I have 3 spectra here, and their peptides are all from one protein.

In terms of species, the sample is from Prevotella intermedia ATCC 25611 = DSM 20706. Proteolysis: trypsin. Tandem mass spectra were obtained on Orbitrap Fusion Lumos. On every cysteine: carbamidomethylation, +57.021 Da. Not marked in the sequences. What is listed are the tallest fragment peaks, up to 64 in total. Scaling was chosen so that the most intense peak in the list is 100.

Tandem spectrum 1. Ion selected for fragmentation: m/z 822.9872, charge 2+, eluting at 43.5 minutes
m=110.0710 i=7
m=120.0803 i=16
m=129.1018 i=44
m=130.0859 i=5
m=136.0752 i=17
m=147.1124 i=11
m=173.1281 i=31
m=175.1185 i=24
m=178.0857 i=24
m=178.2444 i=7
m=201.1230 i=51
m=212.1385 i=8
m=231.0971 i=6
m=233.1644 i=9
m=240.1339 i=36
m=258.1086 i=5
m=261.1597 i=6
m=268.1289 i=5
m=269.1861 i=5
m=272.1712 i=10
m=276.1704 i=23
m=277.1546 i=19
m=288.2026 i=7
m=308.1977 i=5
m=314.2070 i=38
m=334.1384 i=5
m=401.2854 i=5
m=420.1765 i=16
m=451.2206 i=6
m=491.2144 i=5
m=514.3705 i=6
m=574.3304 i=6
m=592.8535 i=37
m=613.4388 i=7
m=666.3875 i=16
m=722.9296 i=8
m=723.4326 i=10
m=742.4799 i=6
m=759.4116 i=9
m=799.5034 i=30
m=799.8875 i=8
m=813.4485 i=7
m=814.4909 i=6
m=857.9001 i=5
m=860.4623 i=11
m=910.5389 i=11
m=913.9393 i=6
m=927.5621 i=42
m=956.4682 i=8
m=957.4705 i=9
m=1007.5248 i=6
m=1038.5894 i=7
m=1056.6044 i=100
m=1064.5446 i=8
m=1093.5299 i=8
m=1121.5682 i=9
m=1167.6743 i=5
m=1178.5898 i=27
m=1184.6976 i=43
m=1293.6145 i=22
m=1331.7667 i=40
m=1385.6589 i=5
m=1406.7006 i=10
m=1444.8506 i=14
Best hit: SILFKEQGEVLLLR (prob. 99%)
Identified fragments: 1056.60 [y9+], 201.12 [b2+], 1184.70 [y10+], 927.56 [y8+], 1331.77 [y11+], 314.21 [b3+], 592.85 [y10++], 173.13 [a2+], 799.50 [y7+], 175.12 [y1+], 276.17 [internal FK], 120.08 [Imm-F], 666.39 [y11++], 1444.85 [y12+], 910.54 [y8-NH3+], 723.43 [y12++ isotope], 233.16 [internal LF-CO], 722.93 [y12++], 1038.59 [y9-H2O+], 613.44 [y5+], 288.20 [y2+], 261.16 [internal LF], 514.37 [y4+], 742.48 [y6+], 401.29 [y3+], 1167.67 [y10-NH3+], 258.11 [internal EQ]

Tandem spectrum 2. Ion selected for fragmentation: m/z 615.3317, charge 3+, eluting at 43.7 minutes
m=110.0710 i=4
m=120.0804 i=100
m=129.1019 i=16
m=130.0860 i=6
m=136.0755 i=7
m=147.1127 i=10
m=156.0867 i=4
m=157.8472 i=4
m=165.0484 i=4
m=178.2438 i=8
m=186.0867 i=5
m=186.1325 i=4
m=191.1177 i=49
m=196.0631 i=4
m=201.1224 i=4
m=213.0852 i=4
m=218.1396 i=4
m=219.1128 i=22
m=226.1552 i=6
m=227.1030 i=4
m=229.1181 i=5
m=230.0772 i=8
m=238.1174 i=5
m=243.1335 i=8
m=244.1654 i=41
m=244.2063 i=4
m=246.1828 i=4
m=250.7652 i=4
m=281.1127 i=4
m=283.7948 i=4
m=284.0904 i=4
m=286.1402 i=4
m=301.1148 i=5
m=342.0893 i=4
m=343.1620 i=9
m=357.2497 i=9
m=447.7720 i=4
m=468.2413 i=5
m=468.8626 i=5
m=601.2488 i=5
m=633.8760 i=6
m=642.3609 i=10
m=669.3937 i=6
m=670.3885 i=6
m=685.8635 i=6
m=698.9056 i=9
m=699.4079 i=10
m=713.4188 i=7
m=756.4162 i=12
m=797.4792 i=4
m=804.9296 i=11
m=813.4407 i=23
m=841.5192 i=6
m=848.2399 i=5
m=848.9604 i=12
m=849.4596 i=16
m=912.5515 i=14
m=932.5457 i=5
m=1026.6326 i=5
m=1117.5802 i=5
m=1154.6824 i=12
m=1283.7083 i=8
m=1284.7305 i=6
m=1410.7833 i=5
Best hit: FANDLEELAKVEQLPK (prob. 99%)
Identified fragments: 120.08 [Imm-F], 191.12 [a2+], 244.17 [y2+], 813.44 [y14++], 219.11 [b2+], 129.10 [y1-H2O+], 849.46 [y15++ isotope], 912.55 [y8+], 1154.68 [y10+], 848.96 [y15++], 756.42 [y13++], 804.93 [y14-NH3++], 699.41 [y12++ isotope], 147.11 [y1+], 642.36 [y11++], 698.91 [y12++], 343.16 [internal NDL], 357.25 [y3+], 230.08 [internal ND], 243.13 [internal LE], 713.42 [y6+], 841.52 [y7+], 130.09 [y1-NH3+], 226.16 [y2-H2O+], 301.11 [internal AND], 186.09 [internal AN], 468.24 [internal EQLP], 229.12 [internal DL], 201.12 [internal DL-CO], 447.77 [y8-H2O++]

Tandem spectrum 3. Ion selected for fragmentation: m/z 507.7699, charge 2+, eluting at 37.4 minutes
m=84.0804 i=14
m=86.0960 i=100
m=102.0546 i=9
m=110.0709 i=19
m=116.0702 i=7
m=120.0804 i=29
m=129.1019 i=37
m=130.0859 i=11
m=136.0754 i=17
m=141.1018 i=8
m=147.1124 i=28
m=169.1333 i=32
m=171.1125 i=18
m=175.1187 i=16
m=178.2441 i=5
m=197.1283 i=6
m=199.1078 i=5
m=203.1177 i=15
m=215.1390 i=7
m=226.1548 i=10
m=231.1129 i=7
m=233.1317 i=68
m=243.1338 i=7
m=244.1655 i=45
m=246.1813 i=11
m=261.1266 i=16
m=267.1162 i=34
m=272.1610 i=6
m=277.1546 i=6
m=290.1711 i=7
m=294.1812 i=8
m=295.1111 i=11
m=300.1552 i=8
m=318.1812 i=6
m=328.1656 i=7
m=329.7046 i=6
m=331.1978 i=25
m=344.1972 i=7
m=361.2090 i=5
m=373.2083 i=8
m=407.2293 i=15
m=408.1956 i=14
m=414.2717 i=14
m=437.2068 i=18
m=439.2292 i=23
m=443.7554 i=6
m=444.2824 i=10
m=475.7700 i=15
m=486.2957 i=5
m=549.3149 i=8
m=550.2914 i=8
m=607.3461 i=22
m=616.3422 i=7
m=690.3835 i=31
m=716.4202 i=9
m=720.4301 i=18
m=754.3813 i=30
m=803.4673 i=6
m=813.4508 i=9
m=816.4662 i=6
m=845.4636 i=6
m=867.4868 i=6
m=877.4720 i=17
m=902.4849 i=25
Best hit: M(+15.99)FLYLSPK (prob. 99%)
Identified fragments: 86.10 [Imm-L/I], 244.17 [y2+], 129.10 [y1-H2O+], 267.12 [a2+], 120.08 [Imm-F], 147.11 [y1+], 331.20 [y3+], 607.35 [y5+], 720.43 [y6+], 136.08 [Imm-Y], 475.77 [precursor-CH4SO++], 84.08 [Imm-K-NH3], 408.20 [b3+], 130.09 [y1-NH3+], 295.11 [b2+], 444.28 [y4+], 226.15 [y2-H2O+], 344.20 [b3-CH4SO+], 231.11 [b2-CH4SO+]
Probably co-isolated: IGELEIDVK (2+), giving 171.11 [b2+], 246.18 [y2+], 300.16 [b3+], 361.21 [y3+], 716.42 [y6+], 845.46 [y7+], 902.48 [y8+]

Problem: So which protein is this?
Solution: Translation initiation factor IF-3 (infC, A0A0H5B156).

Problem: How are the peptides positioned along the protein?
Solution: SILFKEQGEVLLLR (129-142), FANDLEELAKVEQLPK (143-158), MFLYLSPK (164-171).

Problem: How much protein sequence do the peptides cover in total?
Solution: That is 38 of 229 residues, so 17%.